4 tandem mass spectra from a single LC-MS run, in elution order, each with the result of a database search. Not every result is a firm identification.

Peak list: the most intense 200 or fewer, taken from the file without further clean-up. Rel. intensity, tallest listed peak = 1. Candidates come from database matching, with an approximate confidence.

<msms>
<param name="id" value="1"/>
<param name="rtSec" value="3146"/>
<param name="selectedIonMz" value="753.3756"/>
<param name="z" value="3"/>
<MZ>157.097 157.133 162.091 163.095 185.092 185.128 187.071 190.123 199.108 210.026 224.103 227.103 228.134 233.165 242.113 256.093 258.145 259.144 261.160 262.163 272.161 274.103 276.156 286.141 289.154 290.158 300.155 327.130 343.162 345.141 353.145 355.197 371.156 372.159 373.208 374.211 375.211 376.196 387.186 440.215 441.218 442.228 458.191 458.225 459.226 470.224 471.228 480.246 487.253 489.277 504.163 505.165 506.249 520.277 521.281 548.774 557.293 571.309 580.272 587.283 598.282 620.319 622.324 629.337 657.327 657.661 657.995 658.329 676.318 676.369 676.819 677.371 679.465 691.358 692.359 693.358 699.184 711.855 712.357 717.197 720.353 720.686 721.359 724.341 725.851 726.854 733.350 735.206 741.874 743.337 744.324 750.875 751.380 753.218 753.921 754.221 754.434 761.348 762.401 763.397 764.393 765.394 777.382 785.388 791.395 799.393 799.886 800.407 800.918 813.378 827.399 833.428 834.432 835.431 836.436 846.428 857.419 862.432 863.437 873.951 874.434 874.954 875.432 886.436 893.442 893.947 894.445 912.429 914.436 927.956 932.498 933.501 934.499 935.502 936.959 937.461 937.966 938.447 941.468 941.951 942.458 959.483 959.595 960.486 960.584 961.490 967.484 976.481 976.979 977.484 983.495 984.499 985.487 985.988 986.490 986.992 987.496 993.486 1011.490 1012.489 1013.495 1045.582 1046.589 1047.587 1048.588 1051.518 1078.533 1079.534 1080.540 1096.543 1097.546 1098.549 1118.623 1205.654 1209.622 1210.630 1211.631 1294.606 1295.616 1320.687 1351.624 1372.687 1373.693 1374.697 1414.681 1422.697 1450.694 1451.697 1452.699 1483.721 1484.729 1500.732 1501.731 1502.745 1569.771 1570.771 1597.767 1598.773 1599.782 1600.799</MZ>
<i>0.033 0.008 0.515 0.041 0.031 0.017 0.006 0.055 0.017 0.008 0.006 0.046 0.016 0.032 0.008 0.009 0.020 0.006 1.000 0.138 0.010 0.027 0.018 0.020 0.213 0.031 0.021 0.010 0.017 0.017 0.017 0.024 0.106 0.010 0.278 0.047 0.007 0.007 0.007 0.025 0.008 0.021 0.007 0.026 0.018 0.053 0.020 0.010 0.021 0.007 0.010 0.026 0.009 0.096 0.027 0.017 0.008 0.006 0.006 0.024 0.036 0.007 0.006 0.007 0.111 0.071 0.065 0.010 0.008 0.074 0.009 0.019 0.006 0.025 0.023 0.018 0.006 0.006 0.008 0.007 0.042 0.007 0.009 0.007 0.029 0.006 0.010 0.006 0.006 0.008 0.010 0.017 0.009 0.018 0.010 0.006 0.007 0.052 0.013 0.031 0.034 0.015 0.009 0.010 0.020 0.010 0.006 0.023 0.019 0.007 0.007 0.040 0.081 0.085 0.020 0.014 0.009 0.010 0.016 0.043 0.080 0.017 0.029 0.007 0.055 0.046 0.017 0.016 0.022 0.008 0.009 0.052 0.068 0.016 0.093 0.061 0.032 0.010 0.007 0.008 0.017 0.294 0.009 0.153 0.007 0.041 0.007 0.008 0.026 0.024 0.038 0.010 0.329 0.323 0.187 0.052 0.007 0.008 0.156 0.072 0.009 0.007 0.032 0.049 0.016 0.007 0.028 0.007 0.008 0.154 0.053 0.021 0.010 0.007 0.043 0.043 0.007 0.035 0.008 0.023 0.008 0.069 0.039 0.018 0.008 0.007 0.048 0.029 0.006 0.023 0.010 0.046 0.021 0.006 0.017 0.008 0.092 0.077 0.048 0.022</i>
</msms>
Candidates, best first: {"(+26.02)-VYPSGEVQYLHPADGVFPEK": "75%", "something else": "25%"}
Fragment assignments: 276.156 [y2 +EK], 373.208 [y3 +P], 520.277 [y4 +F], 676.369 [y6 +GV], 791.395 [y7 +D], 862.432 [y8 +A], 959.483 [y9 +P], 480.246 [y9(2+)], 1096.543 [y10 +H], 548.774 [y10(2+)], 1209.622 [y11 +L], 1372.687 [y12 +Y], 750.875 [y13(2+) +Q], 800.407 [y14(2+) +V], 893.442 [y16(2+) +GE], 936.959 [y17(2+) +S], 985.487 [y18(2+) +P], 657.327 [y18(3+)], 289.154 [b2 +(+26.02)-VY], 886.436 [b8], 258.145 [y2-H2O], 355.197 [y3-H2O], 941.468 [y9-H2O], 942.458 [y9-NH3], 1078.533 [y10-H2O], 1483.721 [y13-NH3], 741.874 [y13-H2O(2+)], 927.956 [y17-H2O(2+)], 976.481 [y18-H2O(2+)], 976.979 [y18-NH3(2+)], 1450.694 [b13-NH3], 725.851 [b13-NH3(2+)], 261.160 [a2], 157.097 [internal-GV], 185.092 [internal-PS], 187.071 [internal-GE], 199.108 [internal-PE-CO], 224.103 [internal-PSG-H2O], 227.103 [internal-PE], 228.134 [internal-VQ], 242.113 [internal-PSG], 256.093 [internal-SGE-H2O], 274.103 [internal-SGE], 286.141 [internal-GEV], 343.162 [internal-ADGV], 371.156 [internal-PSGE], 440.215 [internal-PADGV], 470.224 [internal-PSGEV], 587.283 [internal-PADGVF], 598.282 [internal-PSGEVQ], 262.163 [a2+i], 290.158 [b2+i], 372.159 [internal-PSGE+i], 374.211 [y3+i], 375.211 [y3+2i], 441.218 [internal-PADGV+i], 471.228 [internal-PSGEV+i], 521.281 [y4+i], 657.661 [y18(3+)+i], 657.995 [y18(3+)+2i], 658.329 [y18(3+)+3i], 677.371 [y6+i], 751.380 [y13(2+)+i], 893.947 [y16(2+)+i], 894.445 [y16(2+)+2i], 937.461 [y17(2+)+i], 937.966 [y17(2+)+2i], 960.486 [y9+i], 961.490 [y9+2i], 977.484 [y18-NH3(2+)+i], 985.988 [y18(2+)+i], 986.490 [y18(2+)+2i], 986.992 [y18(2+)+3i], 1079.534 [y10-H2O+i], 1080.540 [y10-H2O+2i], 1097.546 [y10+i], 1098.549 [y10+2i], 1210.630 [y11+i], 1211.631 [y11+2i], 1373.693 [y12+i], 1374.697 [y12+2i], 1451.697 [b13-NH3+i], 1452.699 [b13-NH3+2i], 1484.729 [y13-NH3+i]

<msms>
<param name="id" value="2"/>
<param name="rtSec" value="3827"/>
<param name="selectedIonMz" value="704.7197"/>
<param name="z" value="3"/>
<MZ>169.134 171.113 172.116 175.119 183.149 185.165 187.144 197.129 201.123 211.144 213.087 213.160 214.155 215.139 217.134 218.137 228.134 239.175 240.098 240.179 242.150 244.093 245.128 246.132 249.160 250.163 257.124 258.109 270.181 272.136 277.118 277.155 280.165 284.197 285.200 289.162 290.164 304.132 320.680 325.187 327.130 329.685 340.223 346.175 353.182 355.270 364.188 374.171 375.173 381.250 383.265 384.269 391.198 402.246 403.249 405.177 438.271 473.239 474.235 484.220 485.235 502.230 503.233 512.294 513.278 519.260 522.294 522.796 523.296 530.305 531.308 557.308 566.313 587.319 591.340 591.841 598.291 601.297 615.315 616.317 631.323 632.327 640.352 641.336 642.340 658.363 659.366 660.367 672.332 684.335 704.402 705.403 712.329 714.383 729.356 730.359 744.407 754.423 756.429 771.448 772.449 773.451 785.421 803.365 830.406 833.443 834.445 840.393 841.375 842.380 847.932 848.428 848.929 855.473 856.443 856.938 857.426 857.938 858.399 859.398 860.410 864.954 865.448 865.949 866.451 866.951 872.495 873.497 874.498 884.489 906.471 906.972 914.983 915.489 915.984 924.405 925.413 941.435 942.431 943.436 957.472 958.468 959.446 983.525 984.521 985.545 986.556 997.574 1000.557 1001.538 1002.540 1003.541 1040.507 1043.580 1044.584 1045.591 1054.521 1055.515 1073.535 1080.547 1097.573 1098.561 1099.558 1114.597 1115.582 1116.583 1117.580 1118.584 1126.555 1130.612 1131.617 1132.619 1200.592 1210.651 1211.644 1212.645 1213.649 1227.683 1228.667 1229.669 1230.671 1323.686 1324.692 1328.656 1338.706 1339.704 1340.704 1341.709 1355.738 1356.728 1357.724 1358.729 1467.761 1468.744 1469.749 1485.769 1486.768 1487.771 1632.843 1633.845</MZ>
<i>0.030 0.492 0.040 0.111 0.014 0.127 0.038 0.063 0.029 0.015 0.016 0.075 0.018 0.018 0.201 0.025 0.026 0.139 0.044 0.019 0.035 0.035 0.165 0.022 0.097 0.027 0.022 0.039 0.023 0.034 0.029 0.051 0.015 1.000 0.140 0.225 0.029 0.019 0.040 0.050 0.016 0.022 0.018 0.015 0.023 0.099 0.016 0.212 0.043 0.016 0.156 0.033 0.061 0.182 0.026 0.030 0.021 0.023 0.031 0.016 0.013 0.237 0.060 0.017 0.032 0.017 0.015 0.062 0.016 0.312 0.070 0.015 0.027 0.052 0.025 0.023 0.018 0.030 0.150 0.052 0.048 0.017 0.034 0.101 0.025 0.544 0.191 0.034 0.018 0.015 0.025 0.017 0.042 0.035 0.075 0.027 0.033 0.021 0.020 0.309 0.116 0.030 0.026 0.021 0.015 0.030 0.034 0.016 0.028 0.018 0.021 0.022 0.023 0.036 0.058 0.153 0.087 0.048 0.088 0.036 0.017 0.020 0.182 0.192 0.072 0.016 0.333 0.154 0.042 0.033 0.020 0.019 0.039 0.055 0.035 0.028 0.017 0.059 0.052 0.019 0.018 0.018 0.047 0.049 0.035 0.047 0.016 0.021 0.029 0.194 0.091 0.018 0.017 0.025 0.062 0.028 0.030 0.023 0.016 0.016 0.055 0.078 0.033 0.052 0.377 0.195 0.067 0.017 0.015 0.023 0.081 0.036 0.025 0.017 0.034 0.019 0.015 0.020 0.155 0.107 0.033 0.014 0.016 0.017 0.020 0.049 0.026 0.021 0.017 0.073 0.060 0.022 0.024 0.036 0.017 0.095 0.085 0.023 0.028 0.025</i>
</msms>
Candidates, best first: {"AVIVPFEQLNQ(+0.98)TLQQINR": "55%", "AVIVPFEQLN(+0.98)QTLQQINR": "40%"}
Fragment assignments for the leading candidate: 175.119 [y1 +R], 289.162 [y2 +N], 402.246 [y3 +I], 530.305 [y4 +Q], 658.363 [y5 +Q], 329.685 [y5(2+)], 771.448 [y6 +L], 872.495 [y7 +T], 1001.538 [y8 +Q(+0.98)], 1115.582 [y9 +N], 1228.667 [y10 +L], 1356.728 [y11 +Q], 1485.769 [y12 +E], 1632.843 [y13 +F], 865.448 [y14(2+) +P], 914.983 [y15(2+) +V], 171.113 [b2 +AV], 284.197 [b3 +I], 383.265 [b4 +V], 756.429 [b7 +PFE], 884.489 [b8 +Q], 997.574 [b9 +L], 272.136 [y2-NH3], 512.294 [y4-H2O], 513.278 [y4-NH3], 641.336 [y5-NH3], 754.423 [y6-NH3], 855.473 [y7-NH3], 983.525 [y8-H2O], 1097.573 [y9-H2O], 1098.561 [y9-NH3], 1210.651 [y10-H2O], 1211.644 [y10-NH3], 1338.706 [y11-H2O], 1339.704 [y11-NH3], 1467.761 [y12-H2O], 1468.744 [y12-NH3], 856.443 [y14-H2O(2+)], 856.938 [y14-NH3(2+)], 906.471 [y15-NH3(2+)], 1323.686 [b12-H2O], 355.270 [a4], 169.134 [internal-VP-CO], 185.165 [internal-VI-CO], 187.144 [internal-TL-CO], 197.129 [internal-VP], 213.160 [internal-VI], 214.155 [internal-QL-CO], 215.139 [internal-TL], 217.134 [internal-PF-CO], 228.134 [internal-LN], 240.098 [internal-EQ-H2O], 242.150 [internal-QL], 244.093 [internal-NQ(+0.98)], 245.128 [internal-PF], 257.124 [internal-QQ], 258.109 [internal-EQ], 277.118 [internal-FE], 374.171 [internal-PFE], 405.177 [internal-FEQ], 473.239 [internal-VPFE], 485.235 [internal-EQLN], 502.230 [internal-PFEQ], 615.315 [internal-PFEQL], 729.356 [internal-PFEQLN], 172.116 [b2+i], 218.137 [internal-PF-CO+i], 246.132 [internal-PF+i], 285.200 [b3+i], 290.164 [y2+i], 375.173 [internal-PFE+i], 384.269 [b4+i], 403.249 [y3+i], 503.233 [internal-PFEQ+i], 531.308 [y4+i], 616.317 [internal-PFEQL+i], 642.340 [y5-NH3+i], 659.366 [y5+i], 660.367 [y5+2i], 730.359 [internal-PFEQLN+i], 772.449 [y6+i], 773.451 [y6+2i], 865.949 [y14(2+)+i], 866.451 [y14(2+)+2i], 866.951 [y14(2+)+3i], 873.497 [y7+i], 874.498 [y7+2i], 906.972 [y15-NH3(2+)+i], 915.489 [y15(2+)+i], 915.984 [y15(2+)+2i], 984.521 [y8-H2O+i], 1002.540 [y8+i], 1003.541 [y8+2i], 1099.558 [y9-NH3+i], 1116.583 [y9+i], 1117.580 [y9+2i], 1118.584 [y9+3i], 1212.645 [y10-NH3+i], 1213.649 [y10-NH3+2i], 1229.669 [y10+i], 1230.671 [y10+2i], 1324.692 [b12-H2O+i], 1340.704 [y11-NH3+i], 1341.709 [y11-NH3+2i], 1357.724 [y11+i], 1358.729 [y11+2i], 1469.749 [y12-NH3+i], 1486.768 [y12+i], 1487.771 [y12+2i], 1633.845 [y13+i]

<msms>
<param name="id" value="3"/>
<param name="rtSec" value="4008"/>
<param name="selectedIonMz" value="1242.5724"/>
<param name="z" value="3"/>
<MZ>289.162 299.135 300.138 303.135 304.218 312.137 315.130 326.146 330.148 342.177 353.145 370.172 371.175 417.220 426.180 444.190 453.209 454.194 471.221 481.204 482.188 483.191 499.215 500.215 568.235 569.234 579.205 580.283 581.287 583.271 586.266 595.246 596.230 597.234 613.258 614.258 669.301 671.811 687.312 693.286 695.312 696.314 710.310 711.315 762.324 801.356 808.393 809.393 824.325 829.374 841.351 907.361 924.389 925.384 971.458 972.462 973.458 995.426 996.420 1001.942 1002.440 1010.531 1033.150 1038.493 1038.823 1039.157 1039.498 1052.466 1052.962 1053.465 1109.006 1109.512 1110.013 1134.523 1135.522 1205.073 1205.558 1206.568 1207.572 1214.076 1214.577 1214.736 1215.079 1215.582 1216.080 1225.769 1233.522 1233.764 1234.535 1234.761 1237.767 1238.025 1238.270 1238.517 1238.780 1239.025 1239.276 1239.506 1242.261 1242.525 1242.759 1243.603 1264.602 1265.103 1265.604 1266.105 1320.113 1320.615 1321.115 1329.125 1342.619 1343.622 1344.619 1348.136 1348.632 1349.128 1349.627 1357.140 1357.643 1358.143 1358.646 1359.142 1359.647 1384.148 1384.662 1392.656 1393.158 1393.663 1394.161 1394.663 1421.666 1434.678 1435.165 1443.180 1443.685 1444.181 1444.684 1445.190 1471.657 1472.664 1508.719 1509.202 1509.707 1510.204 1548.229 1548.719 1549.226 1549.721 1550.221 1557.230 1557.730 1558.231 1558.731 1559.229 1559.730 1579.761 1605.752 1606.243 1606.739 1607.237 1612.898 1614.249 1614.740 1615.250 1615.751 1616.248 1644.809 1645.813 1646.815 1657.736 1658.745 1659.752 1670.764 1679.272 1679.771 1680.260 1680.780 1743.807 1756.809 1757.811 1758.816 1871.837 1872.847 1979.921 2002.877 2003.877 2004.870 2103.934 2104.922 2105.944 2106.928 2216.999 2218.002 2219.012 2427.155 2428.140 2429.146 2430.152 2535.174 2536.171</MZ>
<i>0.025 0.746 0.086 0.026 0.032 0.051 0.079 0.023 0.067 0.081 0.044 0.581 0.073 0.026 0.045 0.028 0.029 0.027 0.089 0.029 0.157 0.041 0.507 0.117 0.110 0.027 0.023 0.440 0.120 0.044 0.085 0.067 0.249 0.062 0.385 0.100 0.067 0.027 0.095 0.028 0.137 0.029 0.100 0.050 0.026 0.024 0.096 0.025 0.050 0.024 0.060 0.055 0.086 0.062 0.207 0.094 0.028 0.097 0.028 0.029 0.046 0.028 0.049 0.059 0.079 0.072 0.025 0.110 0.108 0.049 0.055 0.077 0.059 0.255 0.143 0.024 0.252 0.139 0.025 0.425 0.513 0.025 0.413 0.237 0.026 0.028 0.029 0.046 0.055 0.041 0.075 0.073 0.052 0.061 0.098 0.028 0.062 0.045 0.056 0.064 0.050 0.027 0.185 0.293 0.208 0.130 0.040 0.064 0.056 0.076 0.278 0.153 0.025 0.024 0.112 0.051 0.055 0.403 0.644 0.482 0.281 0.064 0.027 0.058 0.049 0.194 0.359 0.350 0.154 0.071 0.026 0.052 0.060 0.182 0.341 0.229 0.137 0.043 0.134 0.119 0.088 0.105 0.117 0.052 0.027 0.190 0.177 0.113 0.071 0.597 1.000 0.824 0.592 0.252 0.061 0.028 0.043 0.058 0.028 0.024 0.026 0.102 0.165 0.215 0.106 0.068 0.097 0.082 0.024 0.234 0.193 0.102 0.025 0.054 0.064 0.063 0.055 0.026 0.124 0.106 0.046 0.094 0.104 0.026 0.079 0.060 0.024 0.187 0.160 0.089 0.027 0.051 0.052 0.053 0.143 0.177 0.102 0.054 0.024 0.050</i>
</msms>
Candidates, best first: {"(+26.02)-TGNAENPMTAGQTPLLTMDVWEHAYYLDYQNR": "90%"}
Fragment assignments: 289.162 [y2 +NR], 417.220 [y3 +Q], 580.283 [y4 +Y], 695.312 [y5 +D], 808.393 [y6 +L], 971.458 [y7 +Y], 1134.523 [y8 +Y], 1205.558 [y9 +A], 1342.619 [y10 +H], 671.811 [y10(2+)], 1471.657 [y11 +E], 1657.736 [y12 +W], 829.374 [y12(2+)], 1756.809 [y13 +V], 1871.837 [y14 +D], 2002.877 [y15 +M], 1001.942 [y15(2+)], 2103.934 [y16 +T], 1052.466 [y16(2+)], 2216.999 [y17 +L], 1109.006 [y17(2+)], 2427.155 [y19 +PL], 1214.076 [y19(2+)], 1264.602 [y20(2+) +T], 1357.140 [y22(2+) +GQ], 1392.656 [y23(2+) +A], 1443.180 [y24(2+) +T], 1557.230 [y26(2+) +PM], 1614.249 [y27(2+) +N], 299.135 [b3 +(+26.02)-TGN], 370.172 [b4 +A], 499.215 [b5 +E], 613.258 [b6 +N], 710.310 [b7 +P], 841.351 [b8 +M], 1205.073 [y19-H2O(2+)], 1320.113 [y21-NH3(2+)], 1348.136 [y22-H2O(2+)], 1348.632 [y22-NH3(2+)], 1384.148 [y23-NH3(2+)], 1434.678 [y24-NH3(2+)], 1548.229 [y26-H2O(2+)], 1548.719 [y26-NH3(2+)], 353.145 [b4-NH3], 481.204 [b5-H2O], 482.188 [b5-NH3], 595.246 [b6-H2O], 596.230 [b6-NH3], 693.286 [b7-NH3], 824.325 [b8-NH3], 924.389 [b9-H2O], 995.426 [b10-H2O], 1605.752 [b16-NH3], 342.177 [a4], 471.221 [a5], 312.137 [internal-PMT-H2O], 315.130 [internal-NAE], 330.148 [internal-PMT], 444.190 [internal-NPMT], 586.266 [internal-PMTAGQ], 300.138 [b3+i], 371.175 [b4+i], 483.191 [b5-NH3+i], 500.215 [b5+i], 581.287 [y4+i], 597.234 [b6-NH3+i], 614.258 [b6+i], 696.314 [y5+i], 711.315 [b7+i], 809.393 [y6+i], 925.384 [b9-H2O+i], 972.462 [y7+i], 973.458 [y7+2i], 1002.440 [y15(2+)+i], 1052.962 [y16(2+)+i], 1053.465 [y16(2+)+2i], 1109.512 [y17(2+)+i], 1110.013 [y17(2+)+2i], 1135.522 [y8+i], 1206.568 [y9+i], 1207.572 [y9+2i], 1214.577 [y19(2+)+i], 1215.079 [y19(2+)+2i], 1215.582 [y19(2+)+3i], 1265.103 [y20(2+)+i], 1265.604 [y20(2+)+2i], 1266.105 [y20(2+)+3i], 1320.615 [y21-NH3(2+)+i], 1321.115 [y21-NH3(2+)+2i], 1343.622 [y10+i], 1344.619 [y10+2i], 1349.128 [y22-NH3(2+)+i], 1349.627 [y22-NH3(2+)+2i], 1357.643 [y22(2+)+i], 1358.143 [y22(2+)+2i], 1358.646 [y22(2+)+3i], 1393.158 [y23(2+)+i], 1393.663 [y23(2+)+2i], 1394.161 [y23(2+)+3i], 1443.685 [y24(2+)+i], 1444.181 [y24(2+)+2i], 1444.684 [y24(2+)+3i], 1472.664 [y11+i], 1549.226 [y26-NH3(2+)+i], 1549.721 [y26-NH3(2+)+2i], 1550.221 [y26-NH3(2+)+3i], 1557.730 [y26(2+)+i], 1558.231 [y26(2+)+2i], 1558.731 [y26(2+)+3i], 1614.740 [y27(2+)+i], 1615.250 [y27(2+)+2i], 1615.751 [y27(2+)+3i], 1658.745 [y12+i], 1659.752 [y12+2i], 1757.811 [y13+i], 1758.816 [y13+2i], 1872.847 [y14+i], 2003.877 [y15+i], 2004.870 [y15+2i], 2104.922 [y16+i], 2218.002 [y17+i], 2219.012 [y17+2i], 2428.140 [y19+i], 2429.146 [y19+2i], 2430.152 [y19+3i]

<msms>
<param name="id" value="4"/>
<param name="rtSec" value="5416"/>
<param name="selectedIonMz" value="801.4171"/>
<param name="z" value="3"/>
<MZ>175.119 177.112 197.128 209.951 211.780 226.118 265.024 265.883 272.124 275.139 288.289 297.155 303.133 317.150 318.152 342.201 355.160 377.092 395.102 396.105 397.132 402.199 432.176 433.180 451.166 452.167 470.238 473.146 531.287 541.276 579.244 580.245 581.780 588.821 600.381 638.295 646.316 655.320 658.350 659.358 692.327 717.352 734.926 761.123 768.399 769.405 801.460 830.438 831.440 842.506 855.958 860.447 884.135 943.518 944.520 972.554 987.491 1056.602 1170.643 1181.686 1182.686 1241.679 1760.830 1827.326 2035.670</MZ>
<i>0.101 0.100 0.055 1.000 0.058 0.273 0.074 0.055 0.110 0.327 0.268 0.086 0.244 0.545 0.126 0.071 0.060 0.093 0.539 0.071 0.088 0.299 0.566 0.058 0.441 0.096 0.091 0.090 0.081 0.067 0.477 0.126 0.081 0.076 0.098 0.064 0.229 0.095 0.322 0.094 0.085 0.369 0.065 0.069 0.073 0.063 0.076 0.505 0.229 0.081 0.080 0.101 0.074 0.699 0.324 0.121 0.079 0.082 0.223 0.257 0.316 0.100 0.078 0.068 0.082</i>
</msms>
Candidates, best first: {"(+26.02)-EFEFLPGPAFANILLADEINR": "90%"}
Fragment assignments: 175.119 [y1 +R], 531.287 [y4 +EIN], 646.316 [y5 +D], 717.352 [y6 +A], 830.438 [y7 +L], 943.518 [y8 +L], 1056.602 [y9 +I], 1170.643 [y10 +N], 1241.679 [y11 +A], 855.958 [y16(2+)], 303.133 [b2 +(+26.02)-EF], 432.176 [b3 +E], 579.244 [b4 +F], 692.327 [b5 +L], 275.139 [a2], 226.118 [internal-GPA], 470.238 [internal-PGPAF], 541.276 [internal-PGPAFA], 433.180 [b3+i], 580.245 [b4+i], 831.440 [y7+i], 944.520 [y8+i]

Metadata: Sample origin: Synechocystis sp. PCC 6803 substr. GT-I. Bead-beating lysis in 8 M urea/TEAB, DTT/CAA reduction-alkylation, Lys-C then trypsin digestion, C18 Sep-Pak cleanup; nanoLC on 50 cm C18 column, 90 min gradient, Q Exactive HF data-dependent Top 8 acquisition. Conditions of this sample: strain: PCC 6803 substrain GT-I; material: cells; medium: BG-11; setting: turbidostat photobioreactor, artificial day-night light regime, 7% CO2. Protease: trypsin. The peptide ions were fragmented by HCD; the mass spectrometer was Q Exactive HF.